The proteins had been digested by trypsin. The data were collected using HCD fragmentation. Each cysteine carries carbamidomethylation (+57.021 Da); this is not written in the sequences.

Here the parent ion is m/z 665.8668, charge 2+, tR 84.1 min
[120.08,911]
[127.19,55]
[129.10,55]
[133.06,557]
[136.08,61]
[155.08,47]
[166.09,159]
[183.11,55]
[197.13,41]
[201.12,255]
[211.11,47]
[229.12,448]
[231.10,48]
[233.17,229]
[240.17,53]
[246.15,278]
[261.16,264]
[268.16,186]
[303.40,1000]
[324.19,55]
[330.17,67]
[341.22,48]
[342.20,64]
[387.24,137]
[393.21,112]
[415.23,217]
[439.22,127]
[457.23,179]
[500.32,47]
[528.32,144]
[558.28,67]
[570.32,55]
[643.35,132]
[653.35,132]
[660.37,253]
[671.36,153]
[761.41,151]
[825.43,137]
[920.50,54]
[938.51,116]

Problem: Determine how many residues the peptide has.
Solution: Residues: 12.

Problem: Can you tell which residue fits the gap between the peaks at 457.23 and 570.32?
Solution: The gap comes to 113.09. The residue that fits is leucine or isoleucine (L/I), residue mass 113.08.

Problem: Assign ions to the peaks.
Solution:
120.08: imm. F
133.06: y1
155.08: int. PG
201.12: a2
211.11: b2-18
229.12: b2
233.17: int. IF-28
246.15: y2
261.16: int. IF
268.16: int. PGI
324.19: b3-18
330.17: int. DLT
342.20: b3
393.21: y3
415.23: int. PGIF
439.22: b4-18
457.23: b4
528.32: int. PGIFL
570.32: b5
643.35: y6-17
653.35: b6-18
660.37: y6
671.36: b6
761.41: y7
825.43: b8
920.50: b9-18
938.51: b9

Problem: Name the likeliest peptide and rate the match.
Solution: EVIDLTPGIFLN
How sure: 99%

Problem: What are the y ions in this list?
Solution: y1, y2, y3, y6 and y7.

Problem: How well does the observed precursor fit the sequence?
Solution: The calculated m/z equals 665.8663; accordingly, the error equals +0.8 ppm.